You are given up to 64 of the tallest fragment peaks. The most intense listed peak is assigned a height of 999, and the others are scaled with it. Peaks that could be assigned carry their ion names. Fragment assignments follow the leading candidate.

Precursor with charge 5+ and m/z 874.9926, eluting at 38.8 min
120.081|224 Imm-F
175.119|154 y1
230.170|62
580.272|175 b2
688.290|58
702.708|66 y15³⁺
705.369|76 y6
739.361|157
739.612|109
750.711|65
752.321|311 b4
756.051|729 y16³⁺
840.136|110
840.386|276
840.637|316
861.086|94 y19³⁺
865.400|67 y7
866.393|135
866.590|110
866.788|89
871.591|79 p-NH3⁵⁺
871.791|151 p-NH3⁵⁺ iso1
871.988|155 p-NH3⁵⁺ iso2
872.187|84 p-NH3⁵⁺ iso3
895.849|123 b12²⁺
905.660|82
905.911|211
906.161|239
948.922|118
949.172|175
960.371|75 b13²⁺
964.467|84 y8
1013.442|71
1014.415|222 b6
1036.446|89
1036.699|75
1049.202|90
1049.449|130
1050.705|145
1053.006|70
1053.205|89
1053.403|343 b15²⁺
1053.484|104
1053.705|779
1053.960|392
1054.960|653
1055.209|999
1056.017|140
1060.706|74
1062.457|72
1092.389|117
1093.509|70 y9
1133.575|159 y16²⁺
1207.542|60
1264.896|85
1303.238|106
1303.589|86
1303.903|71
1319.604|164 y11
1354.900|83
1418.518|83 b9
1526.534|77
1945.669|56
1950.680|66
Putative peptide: (+304.21)-C(+57.02)DGDFDC(+57.02)EDRTDEAN(+0.98)C(+57.02)PTK(+304.21)RPEEVC(+57.02)GPTQFR - 85%
Modifications: a TMTpro tag on the N-terminus, carbamidomethylation on C1, carbamidomethylation on C7, deamidation on N15, carbamidomethylation on C16, a TMTpro tag on K19 and carbamidomethylation on C25
Monoisotopic mass: 4369.9230 Da
Bond coverage: 14 of 30
Protein match: Basement membrane-specific heparan sulfate proteoglycan core protein (HSPG2, P98160)
Protein positions: 344-374

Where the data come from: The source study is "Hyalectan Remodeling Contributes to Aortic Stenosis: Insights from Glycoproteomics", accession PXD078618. Sample: Homo sapiens. Sample details: material: aortic valve leaflet; extract: guanidine HCl extract, glycopeptide enriched (HILIC-Z); multiplexed groups: control valve, noncalcified and calcified regions of diseased valve, pooled reference. Protease used: trypsin. MS instrument: Orbitrap Ascend | fragmentation: HCD.